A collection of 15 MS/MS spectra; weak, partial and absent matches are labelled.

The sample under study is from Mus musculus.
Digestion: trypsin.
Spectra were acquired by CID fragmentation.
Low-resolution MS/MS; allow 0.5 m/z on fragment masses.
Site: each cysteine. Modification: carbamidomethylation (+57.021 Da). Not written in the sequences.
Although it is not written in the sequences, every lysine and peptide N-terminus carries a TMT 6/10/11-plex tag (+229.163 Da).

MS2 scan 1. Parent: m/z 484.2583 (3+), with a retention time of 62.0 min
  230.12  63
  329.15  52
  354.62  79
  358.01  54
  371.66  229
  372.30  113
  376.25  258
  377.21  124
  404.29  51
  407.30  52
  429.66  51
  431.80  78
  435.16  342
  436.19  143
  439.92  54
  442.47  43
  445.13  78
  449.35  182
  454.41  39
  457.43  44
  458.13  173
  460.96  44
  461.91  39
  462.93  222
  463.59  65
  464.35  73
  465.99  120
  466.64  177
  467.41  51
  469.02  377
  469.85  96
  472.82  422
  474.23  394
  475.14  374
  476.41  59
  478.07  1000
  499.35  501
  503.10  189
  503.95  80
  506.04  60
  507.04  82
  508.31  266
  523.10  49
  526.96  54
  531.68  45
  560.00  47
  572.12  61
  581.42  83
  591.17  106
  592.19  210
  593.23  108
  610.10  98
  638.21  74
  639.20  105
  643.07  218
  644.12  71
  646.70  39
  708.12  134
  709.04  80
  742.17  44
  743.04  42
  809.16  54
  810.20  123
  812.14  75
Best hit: LGDGAVDSAPYR selected as M+1
Estimated probability: 0.98
Modified residues: only the fixed ones; Formula: C60[13C]4H101N16[15N]O21; Explained intensity: 40%; Bonds covered: 5 of 11
Explained peaks:
mz,ion
435.16,y3 +PYR
506.04,y4 +A
708.12,y6 +DS
354.62,y6++
404.29,y7++ +V
572.12,b4
643.07,b5 +A
742.17,b6 +V
371.66,b6++
472.82,b8++ +DS
508.31,b9++ +A
499.35,b9-H2O++
478.07,parent-H2O+++
644.12,b5 isotope
709.04,y6 isotope

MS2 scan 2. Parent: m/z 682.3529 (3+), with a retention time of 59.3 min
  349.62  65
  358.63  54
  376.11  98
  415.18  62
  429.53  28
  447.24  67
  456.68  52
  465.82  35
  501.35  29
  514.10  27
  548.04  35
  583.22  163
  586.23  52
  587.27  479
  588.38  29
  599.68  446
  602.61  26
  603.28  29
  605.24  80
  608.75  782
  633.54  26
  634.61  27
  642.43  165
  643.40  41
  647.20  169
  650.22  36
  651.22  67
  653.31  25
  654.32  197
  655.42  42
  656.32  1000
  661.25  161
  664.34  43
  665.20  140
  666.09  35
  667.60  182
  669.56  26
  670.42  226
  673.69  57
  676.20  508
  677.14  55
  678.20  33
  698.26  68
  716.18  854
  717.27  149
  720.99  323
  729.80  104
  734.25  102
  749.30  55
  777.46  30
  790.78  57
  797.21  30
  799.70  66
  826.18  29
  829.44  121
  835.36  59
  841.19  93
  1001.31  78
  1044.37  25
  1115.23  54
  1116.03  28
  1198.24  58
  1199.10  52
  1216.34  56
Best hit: unidentified

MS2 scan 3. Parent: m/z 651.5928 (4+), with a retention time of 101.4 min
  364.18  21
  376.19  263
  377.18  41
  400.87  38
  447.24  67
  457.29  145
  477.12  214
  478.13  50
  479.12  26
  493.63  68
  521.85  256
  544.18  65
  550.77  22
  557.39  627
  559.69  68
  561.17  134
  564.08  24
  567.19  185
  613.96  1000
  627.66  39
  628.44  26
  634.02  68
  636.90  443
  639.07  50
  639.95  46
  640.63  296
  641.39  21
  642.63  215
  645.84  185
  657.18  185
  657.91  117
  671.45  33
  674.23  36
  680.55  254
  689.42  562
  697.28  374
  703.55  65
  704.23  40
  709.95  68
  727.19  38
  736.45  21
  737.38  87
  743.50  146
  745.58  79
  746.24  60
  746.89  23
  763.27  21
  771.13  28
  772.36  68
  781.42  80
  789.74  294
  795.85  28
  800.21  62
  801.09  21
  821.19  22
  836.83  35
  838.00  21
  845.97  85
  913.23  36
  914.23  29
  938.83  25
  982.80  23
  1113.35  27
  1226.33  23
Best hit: VTEQLIEAISN(+0.98)GDFESYTK
Estimated probability: 0.95
Modified residues: deamidation on N11; Formula: C110[13C]8H185N23[15N]2O40; Explained intensity: 54%; Bonds covered: 8 of 18
Explained peaks:
mz,ion
376.19,y1 +K
640.63,y3 +YT
645.84,y9++
689.42,y10++ +S
781.42,y12++ +AI
845.97,y13++ +E
521.85,b7++
557.39,b8++ +A
613.96,b9++ +I
743.50,b12++ +SN(+0.98)G
636.90,y9-H2O++
680.55,y10-H2O++
377.18,y1 isotope

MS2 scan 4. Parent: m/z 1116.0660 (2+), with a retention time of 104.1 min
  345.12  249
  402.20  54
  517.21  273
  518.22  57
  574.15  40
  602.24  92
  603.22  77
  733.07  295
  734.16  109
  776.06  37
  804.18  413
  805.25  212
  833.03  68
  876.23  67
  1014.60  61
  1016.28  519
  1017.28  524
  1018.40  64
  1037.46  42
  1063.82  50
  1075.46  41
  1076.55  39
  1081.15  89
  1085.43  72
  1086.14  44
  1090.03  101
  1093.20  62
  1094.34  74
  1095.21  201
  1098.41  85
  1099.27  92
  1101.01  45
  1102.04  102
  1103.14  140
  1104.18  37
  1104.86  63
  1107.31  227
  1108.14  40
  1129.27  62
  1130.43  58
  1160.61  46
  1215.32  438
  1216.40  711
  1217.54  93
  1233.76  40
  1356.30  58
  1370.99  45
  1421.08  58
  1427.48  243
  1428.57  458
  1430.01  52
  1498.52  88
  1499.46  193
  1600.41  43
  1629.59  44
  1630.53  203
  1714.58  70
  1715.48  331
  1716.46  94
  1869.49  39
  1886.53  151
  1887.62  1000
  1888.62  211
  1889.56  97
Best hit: N(+0.98)GTVMAPDLPEMLDLAGTR
Estimated probability: 0.99
Modified residues: deamidation on N1; Formula: C92[13C]4H160N23[15N]O32S2; Explained intensity: 37%; Bonds covered: 9 of 18
Explained peaks:
mz,ion
517.21,y5
876.23,y8 +MLD
1215.32,y11 +LPE
1427.48,y13 +PD
1498.52,y14 +A
1629.59,y15 +M
1886.53,y18 +GTV
345.12,b1 +N(+0.98)
402.20,b2 +G
602.24,b4 +TV
733.07,b5 +M
804.18,b6 +A
1016.28,b8 +PD
1129.27,b9 +L
1714.58,b14
1085.43,y10-NH3
574.15,a4
776.06,a6
518.22,y5 isotope
734.16,b5 isotope
805.25,b6 isotope

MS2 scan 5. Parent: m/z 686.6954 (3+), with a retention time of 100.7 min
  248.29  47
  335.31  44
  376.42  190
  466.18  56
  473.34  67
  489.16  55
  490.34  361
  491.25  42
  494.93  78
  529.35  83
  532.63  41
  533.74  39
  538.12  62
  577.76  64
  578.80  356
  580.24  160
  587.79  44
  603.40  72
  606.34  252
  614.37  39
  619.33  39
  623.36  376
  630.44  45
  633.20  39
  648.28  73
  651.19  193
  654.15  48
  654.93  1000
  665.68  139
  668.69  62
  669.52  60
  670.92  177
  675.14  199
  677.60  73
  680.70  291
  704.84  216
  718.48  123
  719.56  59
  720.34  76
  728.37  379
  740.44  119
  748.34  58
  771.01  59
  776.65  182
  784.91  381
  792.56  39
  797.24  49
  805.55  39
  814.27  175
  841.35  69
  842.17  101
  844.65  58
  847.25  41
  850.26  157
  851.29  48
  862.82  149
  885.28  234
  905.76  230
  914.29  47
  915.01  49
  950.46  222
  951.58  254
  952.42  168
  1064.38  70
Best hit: AAYIQCQFEDLNK
Estimated probability: 0.90
Modified residues: only the fixed ones; Formula: C86[13C]8H146N20[15N]2O27S; Explained intensity: 27%; Bonds covered: 6 of 12
Explained peaks:
mz,ion
376.42,y1 +K
490.34,y2 +N
603.40,y3 +L
718.48,y4 +D
776.65,b5
606.34,b8++ +CQF
670.92,b9++ +E
728.37,b10++ +D
784.91,b11++ +L
842.17,b12++ +N
473.34,y2-NH3
630.44,b4-H2O
491.25,y2 isotope

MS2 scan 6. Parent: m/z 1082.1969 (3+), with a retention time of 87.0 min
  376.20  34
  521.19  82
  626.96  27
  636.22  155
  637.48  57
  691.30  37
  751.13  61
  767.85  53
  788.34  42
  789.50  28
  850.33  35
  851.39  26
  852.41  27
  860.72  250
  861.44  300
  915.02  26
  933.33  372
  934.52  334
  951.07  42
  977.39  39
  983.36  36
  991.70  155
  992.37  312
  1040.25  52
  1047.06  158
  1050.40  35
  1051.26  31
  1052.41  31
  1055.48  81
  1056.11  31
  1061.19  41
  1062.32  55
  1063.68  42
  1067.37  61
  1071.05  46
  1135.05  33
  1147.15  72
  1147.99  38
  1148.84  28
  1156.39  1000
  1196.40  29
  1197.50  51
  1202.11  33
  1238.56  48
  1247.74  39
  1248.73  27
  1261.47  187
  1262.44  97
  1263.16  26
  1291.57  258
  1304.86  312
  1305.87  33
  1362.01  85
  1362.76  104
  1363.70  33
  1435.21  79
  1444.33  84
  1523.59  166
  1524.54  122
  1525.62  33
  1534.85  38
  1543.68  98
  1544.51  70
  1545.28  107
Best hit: QYPLSDYRQPQDFDYFTVDMEK selected as M+1
Estimated probability: 0.98
Modified residues: only the fixed ones; Formula: C142[13C]8H217N31[15N]2O45S; Explained intensity: 51%; Bonds covered: 8 of 21
Explained peaks:
mz,ion
376.20,y1 +K
636.22,y3 +ME
751.13,y4 +D
850.33,y5 +V
1261.47,y8 +YFT
1523.59,y10 +FD
1156.39,y16++
1362.01,y20++
521.19,b2 +QY
933.33,b6
860.72,b12++
992.37,b14++ +FD
1197.50,b17++ +YFT
1304.86,b19++ +VD
1262.44,y8 isotope
1524.54,y10 isotope

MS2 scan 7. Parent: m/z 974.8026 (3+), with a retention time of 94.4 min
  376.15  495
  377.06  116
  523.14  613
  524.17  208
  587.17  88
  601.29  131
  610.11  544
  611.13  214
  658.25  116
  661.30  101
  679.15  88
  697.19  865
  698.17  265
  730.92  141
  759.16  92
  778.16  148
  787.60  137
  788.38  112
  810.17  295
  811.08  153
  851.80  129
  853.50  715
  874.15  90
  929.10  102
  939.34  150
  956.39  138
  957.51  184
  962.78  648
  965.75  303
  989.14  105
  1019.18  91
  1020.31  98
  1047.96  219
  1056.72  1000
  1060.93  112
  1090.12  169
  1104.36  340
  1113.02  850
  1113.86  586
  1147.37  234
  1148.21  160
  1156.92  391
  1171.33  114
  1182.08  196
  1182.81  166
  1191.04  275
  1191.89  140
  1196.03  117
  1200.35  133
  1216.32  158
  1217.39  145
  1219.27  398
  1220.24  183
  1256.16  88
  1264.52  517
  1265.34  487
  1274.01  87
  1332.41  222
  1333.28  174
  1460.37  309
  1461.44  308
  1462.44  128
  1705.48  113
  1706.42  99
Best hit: NQDATDDTELQNMNEYLSSFK selected as M+1
Estimated probability: 0.95
Modified residues: only the fixed ones; Formula: C118[13C]8H195N29[15N]2O46S; Explained intensity: 69%; Bonds covered: 15 of 20
Explained peaks:
mz,ion
376.15,y1 +K
523.14,y2 +F
610.11,y3 +S
697.19,y4 +S
810.17,y5 +L
1216.32,y8 +NEY
851.80,y12++
587.17,b3 +NQD
759.16,b5 +AT
874.15,b6 +D
989.14,b7 +D
1090.12,b8 +T
1219.27,b9 +E
1332.41,b10 +L
1460.37,b11 +Q
787.60,b12++ +N
1705.48,b13 +M
853.50,b13++
1056.72,b16++ +NEY
1113.02,b17++ +L
1156.92,b18++ +S
1200.35,b19++ +S
679.15,y4-H2O
956.39,y6-NH3
965.75,b15-H2O++
1147.37,b18-H2O++
1191.04,b19-H2O++
1264.52,b20-H2O++
730.92,b11++ or y10++
377.06,y1 isotope
524.17,y2 isotope
611.13,y3 isotope
698.17,y4 isotope
811.08,y5 isotope
1217.39,y8 isotope
1220.24,b9 isotope
1333.28,b10 isotope
1706.42,b13 isotope

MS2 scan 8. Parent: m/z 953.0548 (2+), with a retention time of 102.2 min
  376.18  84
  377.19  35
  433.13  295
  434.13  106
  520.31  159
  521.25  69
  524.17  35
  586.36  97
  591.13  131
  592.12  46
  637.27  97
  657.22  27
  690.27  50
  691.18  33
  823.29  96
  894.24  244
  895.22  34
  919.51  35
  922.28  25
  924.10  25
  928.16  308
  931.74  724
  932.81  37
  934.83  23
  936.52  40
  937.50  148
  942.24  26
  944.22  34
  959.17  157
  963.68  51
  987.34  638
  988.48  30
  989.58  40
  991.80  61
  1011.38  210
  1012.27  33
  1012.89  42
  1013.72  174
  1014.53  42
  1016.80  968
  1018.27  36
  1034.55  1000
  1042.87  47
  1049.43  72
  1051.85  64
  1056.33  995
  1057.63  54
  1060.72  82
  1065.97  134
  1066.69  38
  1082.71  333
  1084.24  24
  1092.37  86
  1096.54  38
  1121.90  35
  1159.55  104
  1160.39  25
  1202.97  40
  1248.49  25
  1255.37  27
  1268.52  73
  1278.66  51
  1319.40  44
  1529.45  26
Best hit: FFLWAPEQAPLK
Estimated probability: 0.90
Modified residues: only the fixed ones; Formula: C89[13C]8H143N17[15N]2O20; Explained intensity: 17%; Bonds covered: 7 of 11
Explained peaks:
mz,ion
376.18,y1 +K
586.36,y3 +PL
657.22,y4 +A
1011.38,y7 +PEQ
1082.71,y8 +A
1268.52,y9 +W
524.17,b2 +FF
637.27,b3 +L
823.29,b4 +W
894.24,b5 +A
1248.49,b8 +PEQ
1319.40,b9 +A
1092.37,a7
895.22,b5 isotope
1012.27,y7 isotope

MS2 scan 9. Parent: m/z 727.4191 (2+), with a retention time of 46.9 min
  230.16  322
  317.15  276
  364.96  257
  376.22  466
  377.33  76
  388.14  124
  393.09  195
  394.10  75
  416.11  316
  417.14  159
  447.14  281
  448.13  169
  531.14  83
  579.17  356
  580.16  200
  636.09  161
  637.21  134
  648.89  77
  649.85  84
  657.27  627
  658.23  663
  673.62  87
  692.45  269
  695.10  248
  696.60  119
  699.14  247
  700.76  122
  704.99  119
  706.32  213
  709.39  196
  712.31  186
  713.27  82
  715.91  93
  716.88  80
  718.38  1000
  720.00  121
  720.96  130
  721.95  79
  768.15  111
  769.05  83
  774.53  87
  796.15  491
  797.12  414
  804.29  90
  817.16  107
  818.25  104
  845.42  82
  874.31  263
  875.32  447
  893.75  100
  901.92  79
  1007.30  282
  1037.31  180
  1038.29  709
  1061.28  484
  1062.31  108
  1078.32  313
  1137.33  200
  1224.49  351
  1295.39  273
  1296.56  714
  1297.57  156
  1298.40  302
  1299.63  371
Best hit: SVYGCPLAK selected as M+1
Estimated probability: 0.99
Modified residues: only the fixed ones; Formula: C60[13C]8H111N13[15N]2O17S; Explained intensity: 26%; Bonds covered: 7 of 8
Explained peaks:
mz,ion
376.22,y1 +K
447.14,y2 +A
657.27,y4 +PL
874.31,y6 +GC
1037.31,y7 +Y
317.15,b1 +S
416.11,b2 +V
579.17,b3 +Y
636.09,b4 +G
796.15,b5 +C
875.32,b6-H2O
388.14,a2
377.33,y1 isotope

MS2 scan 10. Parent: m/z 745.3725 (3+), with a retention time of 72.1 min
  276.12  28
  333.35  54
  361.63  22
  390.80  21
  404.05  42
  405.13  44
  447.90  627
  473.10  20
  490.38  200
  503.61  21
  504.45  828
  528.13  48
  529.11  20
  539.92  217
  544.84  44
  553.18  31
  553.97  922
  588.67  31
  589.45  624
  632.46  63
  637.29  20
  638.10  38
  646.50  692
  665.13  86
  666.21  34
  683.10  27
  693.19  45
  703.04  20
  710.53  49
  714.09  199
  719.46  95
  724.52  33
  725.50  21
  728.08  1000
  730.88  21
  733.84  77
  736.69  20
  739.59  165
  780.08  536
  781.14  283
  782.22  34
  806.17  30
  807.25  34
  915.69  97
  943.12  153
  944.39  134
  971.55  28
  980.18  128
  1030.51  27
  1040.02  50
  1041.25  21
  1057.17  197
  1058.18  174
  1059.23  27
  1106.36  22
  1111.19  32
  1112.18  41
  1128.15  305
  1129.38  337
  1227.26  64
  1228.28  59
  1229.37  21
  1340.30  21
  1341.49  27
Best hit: ANLHGGDLVANYPYDETR
Estimated probability: 0.99
Modified residues: only the fixed ones; Formula: C95[13C]4H149N26[15N]O32; Explained intensity: 72%; Bonds covered: 13 of 17
Explained peaks:
mz,ion
683.10,y5
780.08,y6 +P
943.12,y7 +Y
1057.17,y8 +N
1128.15,y9 +A
1227.26,y10 +V
1340.30,y11 +L
728.08,y12++ +D
528.13,b3 +ANL
665.13,b4 +H
361.63,b5++ +G
447.90,b7++ +GD
504.45,b8++ +L
1106.36,b9 +V
553.97,b9++
589.45,b10++ +A
646.50,b11++ +N
915.69,b15++
980.18,b16++ +E
1111.19,y9-NH3
666.21,b4 isotope
781.14,y6 isotope
1228.28,y10 isotope

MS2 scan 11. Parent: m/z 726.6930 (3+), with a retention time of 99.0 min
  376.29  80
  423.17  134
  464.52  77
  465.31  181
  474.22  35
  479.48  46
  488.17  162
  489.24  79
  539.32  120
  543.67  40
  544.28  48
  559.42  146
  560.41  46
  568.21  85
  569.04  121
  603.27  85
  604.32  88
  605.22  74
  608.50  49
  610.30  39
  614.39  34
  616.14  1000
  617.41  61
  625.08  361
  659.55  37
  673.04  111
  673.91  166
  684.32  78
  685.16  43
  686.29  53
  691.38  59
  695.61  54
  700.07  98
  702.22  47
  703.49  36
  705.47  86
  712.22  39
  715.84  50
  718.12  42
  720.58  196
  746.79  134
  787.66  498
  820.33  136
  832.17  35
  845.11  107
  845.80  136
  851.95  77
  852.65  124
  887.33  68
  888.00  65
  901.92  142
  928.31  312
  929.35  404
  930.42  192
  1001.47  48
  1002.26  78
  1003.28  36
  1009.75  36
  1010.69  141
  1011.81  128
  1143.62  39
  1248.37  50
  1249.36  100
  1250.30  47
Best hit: DTDSEEQTLPFPVPSER selected as M+2
Estimated probability: 0.40
Explained peaks:
mz,ion
488.17,y4
684.32,y6 +PV
568.21,b8++
625.08,b9++ +L
746.79,b11++ +PF
845.11,b13++ +PV
1001.47,b16++ +PSE
559.42,b8-H2O++
616.14,b9-H2O++
928.31,y8 or b15-H2O++
685.16,y6 isotope

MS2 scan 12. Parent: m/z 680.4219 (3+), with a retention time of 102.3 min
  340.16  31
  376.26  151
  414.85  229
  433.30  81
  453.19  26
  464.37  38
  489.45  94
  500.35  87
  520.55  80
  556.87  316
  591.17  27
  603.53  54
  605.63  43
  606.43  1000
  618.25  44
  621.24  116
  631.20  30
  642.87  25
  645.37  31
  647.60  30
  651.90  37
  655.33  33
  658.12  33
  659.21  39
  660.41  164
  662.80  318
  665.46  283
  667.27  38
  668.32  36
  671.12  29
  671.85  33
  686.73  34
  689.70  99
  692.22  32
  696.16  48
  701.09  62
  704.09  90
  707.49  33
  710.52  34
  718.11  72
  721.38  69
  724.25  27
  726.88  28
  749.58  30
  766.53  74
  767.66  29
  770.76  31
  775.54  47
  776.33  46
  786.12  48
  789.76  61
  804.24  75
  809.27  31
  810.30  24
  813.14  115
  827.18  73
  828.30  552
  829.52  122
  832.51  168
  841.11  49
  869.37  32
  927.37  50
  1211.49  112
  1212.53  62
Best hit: ENISIGGVLVPLELK
Estimated probability: 0.99
Modified residues: only the fixed ones; Formula: C88[13C]8H165N19[15N]2O26; Explained intensity: 45%; Bonds covered: 6 of 14
Explained peaks:
mz,ion
376.26,y1 +K
489.45,y2 +L
828.30,y5 +PLE
414.85,y5++
927.37,y6 +V
841.11,y14++
500.35,b8++
556.87,b9++ +L
1211.49,b10 +V
606.43,b10++
1212.53,b10 isotope

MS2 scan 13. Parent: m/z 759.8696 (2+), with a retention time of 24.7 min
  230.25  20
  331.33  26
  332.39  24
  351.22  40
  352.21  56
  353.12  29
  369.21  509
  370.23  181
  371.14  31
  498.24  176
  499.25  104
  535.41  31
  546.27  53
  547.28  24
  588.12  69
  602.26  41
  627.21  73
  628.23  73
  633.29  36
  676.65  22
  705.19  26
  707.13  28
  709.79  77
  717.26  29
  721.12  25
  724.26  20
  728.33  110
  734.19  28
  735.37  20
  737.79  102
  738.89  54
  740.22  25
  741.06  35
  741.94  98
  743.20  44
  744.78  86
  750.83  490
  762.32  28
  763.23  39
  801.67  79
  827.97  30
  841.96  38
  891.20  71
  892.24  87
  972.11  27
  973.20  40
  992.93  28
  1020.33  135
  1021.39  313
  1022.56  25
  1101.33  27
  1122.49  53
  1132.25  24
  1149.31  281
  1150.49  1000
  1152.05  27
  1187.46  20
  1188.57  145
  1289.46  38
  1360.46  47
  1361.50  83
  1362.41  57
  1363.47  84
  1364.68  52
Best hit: TSQSEEEEPPR selected as M+1
Estimated probability: 0.99
Modified residues: only the fixed ones; Formula: C59[13C]4H101N16[15N]O26; Explained intensity: 29%; Bonds covered: 7 of 10
Explained peaks:
mz,ion
369.21,y3 +PPR
498.24,y4 +E
627.21,y5 +E
1187.46,y10
546.27,b3 +TSQ
633.29,b4 +S
762.32,b5 +E
891.20,b6 +E
1020.33,b7 +E
1149.31,b8 +E
351.22,y3-H2O
352.21,y3-NH3
1132.25,b8-NH3
370.23,y3 isotope
547.28,b3 isotope

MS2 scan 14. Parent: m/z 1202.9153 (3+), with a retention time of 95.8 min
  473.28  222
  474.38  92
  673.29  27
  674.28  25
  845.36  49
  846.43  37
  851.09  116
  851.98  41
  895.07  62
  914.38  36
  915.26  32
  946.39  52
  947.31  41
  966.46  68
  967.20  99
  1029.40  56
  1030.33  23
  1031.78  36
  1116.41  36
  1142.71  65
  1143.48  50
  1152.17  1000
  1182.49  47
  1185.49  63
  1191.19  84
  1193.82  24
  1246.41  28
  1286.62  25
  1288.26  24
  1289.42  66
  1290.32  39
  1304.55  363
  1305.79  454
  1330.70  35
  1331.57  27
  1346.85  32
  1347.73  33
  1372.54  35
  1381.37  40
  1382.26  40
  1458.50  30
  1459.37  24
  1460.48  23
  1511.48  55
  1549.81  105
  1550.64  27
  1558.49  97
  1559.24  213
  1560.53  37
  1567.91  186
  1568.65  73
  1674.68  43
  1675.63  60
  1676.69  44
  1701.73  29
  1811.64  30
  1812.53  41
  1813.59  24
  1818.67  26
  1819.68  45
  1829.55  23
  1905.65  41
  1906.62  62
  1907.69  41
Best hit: AISNDALDSSTPGSEGSSPDAQ(+0.98)EDVTGDSLPK
Estimated probability: 0.65
Other candidates: AISNDALDSSTPGSEGSSPDAQEDVTGDSLPK selected as M+1, 0.10
Explained peaks under the best match:
mz,ion
473.28,y2 +PK
673.29,y4 +SL
845.36,y6 +GD
946.39,y7 +T
1701.73,y14
851.09,y14++
967.20,y17++ +GSS
1152.17,y21++
914.38,b7
1029.40,b8 +D
1116.41,b9 +S
1304.55,b11 +ST
1674.68,b15
1818.67,b17 +GS
1905.65,b18 +S
1567.91,b30++
1185.49,b10-H2O
1286.62,b11-H2O
1372.54,b26-H2O++
1558.49,b30-H2O++
474.38,y2 isotope
1030.33,b8 isotope

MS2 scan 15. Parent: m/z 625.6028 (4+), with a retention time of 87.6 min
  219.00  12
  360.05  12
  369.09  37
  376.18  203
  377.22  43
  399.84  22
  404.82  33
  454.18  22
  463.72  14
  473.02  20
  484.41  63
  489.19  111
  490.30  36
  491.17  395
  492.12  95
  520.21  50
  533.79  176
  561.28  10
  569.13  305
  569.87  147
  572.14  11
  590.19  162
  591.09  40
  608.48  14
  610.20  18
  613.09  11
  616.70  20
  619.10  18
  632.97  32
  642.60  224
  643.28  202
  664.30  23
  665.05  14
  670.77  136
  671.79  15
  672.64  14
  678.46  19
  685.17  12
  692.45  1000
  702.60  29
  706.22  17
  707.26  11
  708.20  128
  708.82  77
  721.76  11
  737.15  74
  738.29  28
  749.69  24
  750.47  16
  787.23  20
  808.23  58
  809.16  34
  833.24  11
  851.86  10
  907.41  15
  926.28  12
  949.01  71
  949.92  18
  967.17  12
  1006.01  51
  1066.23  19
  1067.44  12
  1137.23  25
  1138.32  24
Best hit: VLQDLQLDQENQQDLLK selected as M+1
Estimated probability: 0.75
Explained peaks:
mz,ion
376.18,y1 +K
489.19,y2 +L
949.01,b14++
569.13,b8-H2O++
632.97,b9-H2O++
377.22,y1 isotope
490.30,y2 isotope